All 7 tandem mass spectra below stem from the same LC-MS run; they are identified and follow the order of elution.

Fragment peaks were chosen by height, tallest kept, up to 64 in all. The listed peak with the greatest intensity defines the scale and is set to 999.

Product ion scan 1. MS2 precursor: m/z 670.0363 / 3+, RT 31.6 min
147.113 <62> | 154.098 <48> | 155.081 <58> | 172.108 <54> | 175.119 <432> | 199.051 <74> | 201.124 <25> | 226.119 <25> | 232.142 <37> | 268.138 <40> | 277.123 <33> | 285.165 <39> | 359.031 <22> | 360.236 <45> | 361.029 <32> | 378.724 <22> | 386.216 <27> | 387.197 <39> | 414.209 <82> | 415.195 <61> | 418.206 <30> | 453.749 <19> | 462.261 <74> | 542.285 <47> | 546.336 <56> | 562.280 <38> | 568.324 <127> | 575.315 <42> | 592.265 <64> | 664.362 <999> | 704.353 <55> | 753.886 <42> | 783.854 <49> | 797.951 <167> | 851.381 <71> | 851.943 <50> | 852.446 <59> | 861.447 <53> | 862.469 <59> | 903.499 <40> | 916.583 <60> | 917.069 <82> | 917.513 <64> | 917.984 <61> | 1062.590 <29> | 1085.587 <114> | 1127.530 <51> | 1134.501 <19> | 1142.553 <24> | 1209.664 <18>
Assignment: QREPQKRPEEEVLTLR, 90%
PTMs: none
Elemental formula: C85H146N28O28
Bond coverage: 7 of 15
Peak annotations:
- 175.119: y1+
- 226.119: int PQ
- 268.138: b2-NH3+
- 285.165: b2+
- 386.216: a3+
- 414.209: b3+
- 453.749: b7-NH3++
- 462.261: b7++
- 575.315: b9++
- 664.362: parent-NH3+++
- 704.353: b11++
- 753.886: b12++
- 797.951: y13++
- 851.943: b14-H2O++
- 852.446: b14-NH3++
- 862.469: y14++
- 1085.587: y9+

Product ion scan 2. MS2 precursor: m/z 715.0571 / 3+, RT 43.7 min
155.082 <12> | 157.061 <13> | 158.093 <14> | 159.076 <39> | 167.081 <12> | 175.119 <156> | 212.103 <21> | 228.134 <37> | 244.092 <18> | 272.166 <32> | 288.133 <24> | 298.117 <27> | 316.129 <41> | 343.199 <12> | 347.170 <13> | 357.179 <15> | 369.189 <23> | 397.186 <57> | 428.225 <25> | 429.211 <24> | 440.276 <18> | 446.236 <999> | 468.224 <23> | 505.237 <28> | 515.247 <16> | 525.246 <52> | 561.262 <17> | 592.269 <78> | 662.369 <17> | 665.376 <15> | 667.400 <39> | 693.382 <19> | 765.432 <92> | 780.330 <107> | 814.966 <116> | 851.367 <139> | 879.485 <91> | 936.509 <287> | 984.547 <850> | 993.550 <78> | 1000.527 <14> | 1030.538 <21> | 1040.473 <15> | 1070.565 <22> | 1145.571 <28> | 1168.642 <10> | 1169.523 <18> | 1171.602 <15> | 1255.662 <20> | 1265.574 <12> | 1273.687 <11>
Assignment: SAINEVVTREYTINIHKR, 99%
PTMs: none
Elemental formula: C93H155N29O29
Bond coverage: 9 of 17
Peak annotations:
- 158.093: y1-NH3+
- 159.076: b2+
- 175.119: y1+
- 228.134: int IN
- 244.092: int NE
- 357.179: int INE
- 440.276: y3+
- 515.247: b5+
- 662.369: y16+++
- 665.376: y10++
- 667.400: y5+
- 765.432: y12++
- 814.966: y13++
- 879.485: y14++
- 936.509: y15++
- 984.547: y16-NH3++

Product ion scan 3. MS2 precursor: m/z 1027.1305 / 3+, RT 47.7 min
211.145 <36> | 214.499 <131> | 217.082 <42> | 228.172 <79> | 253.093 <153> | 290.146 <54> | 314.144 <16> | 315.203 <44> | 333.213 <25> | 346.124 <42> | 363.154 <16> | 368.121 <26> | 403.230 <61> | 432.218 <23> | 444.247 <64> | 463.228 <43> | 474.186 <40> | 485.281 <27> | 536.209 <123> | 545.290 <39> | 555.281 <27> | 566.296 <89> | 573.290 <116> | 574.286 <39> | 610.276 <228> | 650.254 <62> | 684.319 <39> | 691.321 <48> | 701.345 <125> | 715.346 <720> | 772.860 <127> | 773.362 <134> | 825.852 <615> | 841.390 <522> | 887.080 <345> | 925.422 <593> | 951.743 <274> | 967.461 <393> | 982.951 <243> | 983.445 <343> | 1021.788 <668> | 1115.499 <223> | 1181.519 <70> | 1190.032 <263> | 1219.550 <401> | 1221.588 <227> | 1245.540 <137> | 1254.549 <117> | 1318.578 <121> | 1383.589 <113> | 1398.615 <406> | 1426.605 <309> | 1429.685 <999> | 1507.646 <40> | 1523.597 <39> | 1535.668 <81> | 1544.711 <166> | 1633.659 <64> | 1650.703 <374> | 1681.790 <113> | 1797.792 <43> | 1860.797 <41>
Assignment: KVSEEQGQDNPADHDPIHDQSWYLDR, 99%
PTMs: none
Elemental formula: C131H191N39O48
Bond coverage: 14 of 25
Peak annotations:
- 211.145: b2-NH3+
- 217.082: int SE
- 228.172: b2+
- 253.093: int DH
- 290.146: y2+
- 314.144: int QGQ
- 315.203: b3+
- 346.124: int SEE
- 368.121: int DHD
- 403.230: y3+
- 444.247: b4+
- 463.228: int HDPI
- 474.186: int SEEQ
- 536.209: int PADHD
- 545.290: a5+
- 555.281: b5-H2O+
- 566.296: y4+
- 573.290: b5+
- 610.276: y9++
- 684.319: b6-NH3+
- 701.345: b6+
- 715.346: y11++
- 772.860: y12++
- 773.362: y12++ isotope
- 825.852: b15++
- 841.390: y13++
- 925.422: y15-H2O++
- 967.461: y7+
- 982.951: y16++
- 983.445: b9-H2O+
- 1115.499: b10+
- 1181.519: y20-NH3++
- 1190.032: y20++
- 1219.550: y9+
- 1245.540: y21-NH3++
- 1318.578: y22++
- 1398.615: b13+
- 1426.605: y24++
- 1429.685: y11+
- 1535.668: b14+
- 1544.711: y12+
- 1633.659: b15-NH3+
- 1650.703: b15+
- 1681.790: y13+

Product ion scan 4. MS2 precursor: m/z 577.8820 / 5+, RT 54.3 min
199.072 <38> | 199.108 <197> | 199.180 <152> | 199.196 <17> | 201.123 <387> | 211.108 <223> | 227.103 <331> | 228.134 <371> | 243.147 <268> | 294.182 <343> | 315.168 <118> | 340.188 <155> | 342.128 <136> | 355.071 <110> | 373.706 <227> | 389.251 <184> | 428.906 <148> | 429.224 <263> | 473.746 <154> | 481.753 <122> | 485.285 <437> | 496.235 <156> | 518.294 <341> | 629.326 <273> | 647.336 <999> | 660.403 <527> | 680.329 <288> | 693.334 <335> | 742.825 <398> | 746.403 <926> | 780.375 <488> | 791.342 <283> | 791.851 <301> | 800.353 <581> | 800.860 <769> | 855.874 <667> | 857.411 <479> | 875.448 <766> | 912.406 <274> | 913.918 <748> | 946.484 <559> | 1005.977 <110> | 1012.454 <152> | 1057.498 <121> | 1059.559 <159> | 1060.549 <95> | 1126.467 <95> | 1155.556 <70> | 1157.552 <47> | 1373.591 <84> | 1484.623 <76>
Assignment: VQEFEHVNGRWSMPELAEVEENKK, 90%
PTMs: none
Elemental formula: C126H193N35O41S
Bond coverage: 9 of 23
Peak annotations:
- 199.108: int PE-CO
- 211.108: b2-NH3+
- 227.103: int PE
- 228.134: b2+
- 243.147: int NK
- 315.168: y5-H2O++
- 340.188: int PEL
- 373.706: y6++
- 389.251: y3+
- 429.224: y11+++
- 473.746: y8++
- 518.294: y4+
- 629.326: y5-H2O+
- 647.336: y5+
- 746.403: y6+
- 875.448: y7+
- 913.918: b15++
- 946.484: y8+
- 1005.977: b17++
- 1059.559: y9+

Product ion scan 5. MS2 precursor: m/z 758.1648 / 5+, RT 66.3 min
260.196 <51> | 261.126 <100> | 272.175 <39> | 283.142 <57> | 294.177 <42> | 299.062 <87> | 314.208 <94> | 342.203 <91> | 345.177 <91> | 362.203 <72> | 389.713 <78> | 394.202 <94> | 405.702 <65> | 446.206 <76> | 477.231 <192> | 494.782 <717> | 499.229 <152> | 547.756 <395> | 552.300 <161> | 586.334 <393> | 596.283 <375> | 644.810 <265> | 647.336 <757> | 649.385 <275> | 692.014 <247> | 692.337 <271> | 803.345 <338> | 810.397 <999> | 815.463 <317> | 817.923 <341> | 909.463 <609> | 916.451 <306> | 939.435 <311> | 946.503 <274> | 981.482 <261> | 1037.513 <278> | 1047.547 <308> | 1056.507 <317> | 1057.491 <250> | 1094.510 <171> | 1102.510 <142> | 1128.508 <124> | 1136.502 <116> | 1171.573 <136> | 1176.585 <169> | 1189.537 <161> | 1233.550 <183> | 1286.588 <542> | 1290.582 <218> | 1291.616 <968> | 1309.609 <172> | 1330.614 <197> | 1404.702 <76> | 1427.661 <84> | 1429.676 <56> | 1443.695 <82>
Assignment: YGPQYGHPPPPPPPPDYGPHADSPVLM(ox)VYGLDQSK, 90%
PTMs: oxidation on M27
Elemental formula: C175H248N42O51S
Bond coverage: 13 of 34
Peak annotations:
- 283.142: int GPQ
- 345.177: y3-NH3+
- 362.203: y3+
- 405.702: y7++
- 446.206: b4+
- 477.231: y4+
- 499.229: b9++
- 547.756: b10++
- 596.283: b11++
- 644.810: b12++
- 647.336: y6+
- 803.345: b7+
- 810.397: y7+
- 909.463: y8+
- 1056.507: y9+
- 1094.510: b10+
- 1309.609: b25++

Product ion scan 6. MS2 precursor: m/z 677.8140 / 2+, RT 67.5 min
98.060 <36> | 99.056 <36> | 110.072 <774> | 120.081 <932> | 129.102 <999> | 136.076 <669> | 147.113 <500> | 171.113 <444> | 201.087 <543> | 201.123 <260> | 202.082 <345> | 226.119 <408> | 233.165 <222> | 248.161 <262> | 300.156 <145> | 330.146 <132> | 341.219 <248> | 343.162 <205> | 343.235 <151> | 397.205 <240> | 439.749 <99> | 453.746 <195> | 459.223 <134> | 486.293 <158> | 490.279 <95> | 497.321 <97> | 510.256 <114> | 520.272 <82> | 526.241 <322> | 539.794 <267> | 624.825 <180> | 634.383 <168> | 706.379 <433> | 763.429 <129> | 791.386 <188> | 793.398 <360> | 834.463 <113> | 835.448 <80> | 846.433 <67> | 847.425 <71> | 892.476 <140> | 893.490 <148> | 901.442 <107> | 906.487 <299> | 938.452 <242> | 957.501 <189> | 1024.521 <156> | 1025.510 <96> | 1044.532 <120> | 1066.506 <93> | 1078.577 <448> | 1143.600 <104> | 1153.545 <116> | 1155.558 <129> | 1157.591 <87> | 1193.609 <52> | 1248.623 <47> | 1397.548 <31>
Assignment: NSSQFDWALMR, 90%
PTMs: none
Elemental formula: C59H87N17O18S
Bond coverage: 5 of 10
Peak annotations:
- 120.081: imm. F
- 202.082: b2+
- 490.279: y4+
- 791.386: y6+
- 938.452: y7+
- 1066.506: y8+
- 1153.545: y9+
Probably co-isolated: TPMMSVPVFDTK (2+), giving y1+ 147.113, y2+ 248.161, b3+ 330.146, y4+ 510.256, y6+ 706.379, y8+ 892.476

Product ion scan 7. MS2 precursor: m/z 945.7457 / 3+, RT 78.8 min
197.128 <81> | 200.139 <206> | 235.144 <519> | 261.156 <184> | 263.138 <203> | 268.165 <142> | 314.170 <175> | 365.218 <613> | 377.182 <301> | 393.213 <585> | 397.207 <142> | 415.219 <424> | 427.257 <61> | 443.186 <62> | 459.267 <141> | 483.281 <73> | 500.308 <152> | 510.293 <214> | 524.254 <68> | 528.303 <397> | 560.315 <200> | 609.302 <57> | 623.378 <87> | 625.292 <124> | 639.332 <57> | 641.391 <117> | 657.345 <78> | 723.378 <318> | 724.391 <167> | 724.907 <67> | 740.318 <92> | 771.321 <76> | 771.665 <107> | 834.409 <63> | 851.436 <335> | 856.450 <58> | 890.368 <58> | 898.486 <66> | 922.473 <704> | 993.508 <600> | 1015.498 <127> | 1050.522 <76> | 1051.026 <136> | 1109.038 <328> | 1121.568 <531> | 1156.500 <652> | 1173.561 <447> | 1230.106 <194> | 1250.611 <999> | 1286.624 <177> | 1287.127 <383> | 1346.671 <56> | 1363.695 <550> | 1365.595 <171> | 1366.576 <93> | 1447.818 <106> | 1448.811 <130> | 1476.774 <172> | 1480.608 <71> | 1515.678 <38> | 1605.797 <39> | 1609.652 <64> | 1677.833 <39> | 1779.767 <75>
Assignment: (pyro)-QPAIMPGQSYGLEDGSCSYKDFSESR, 90%
PTMs: cyclisation to pyroglutamate on the N-terminus
Elemental formula: C121H179N31O44S2
Bond coverage: 8 of 25
Peak annotations:
- 365.218: a4+
- 393.213: b4+
- 524.254: b5+
- 625.292: y5+
- 740.318: y6+
- 890.368: y16++
- 1156.500: y21++
- 1365.595: y12+
- 1480.608: y13+
- 1609.652: y14+
- 1779.767: y16+

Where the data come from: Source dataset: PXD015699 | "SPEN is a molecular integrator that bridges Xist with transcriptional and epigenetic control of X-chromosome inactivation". This one is from Mus musculus. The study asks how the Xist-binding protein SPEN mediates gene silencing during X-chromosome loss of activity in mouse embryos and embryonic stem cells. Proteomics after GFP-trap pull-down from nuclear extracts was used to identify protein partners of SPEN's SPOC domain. Sample conditions: material: nuclear extract; extract: GFP-trap immunoprecipitate. Protease used: trypsin. Fragmentation by HCD; spectra measured on Q Exactive HF-X.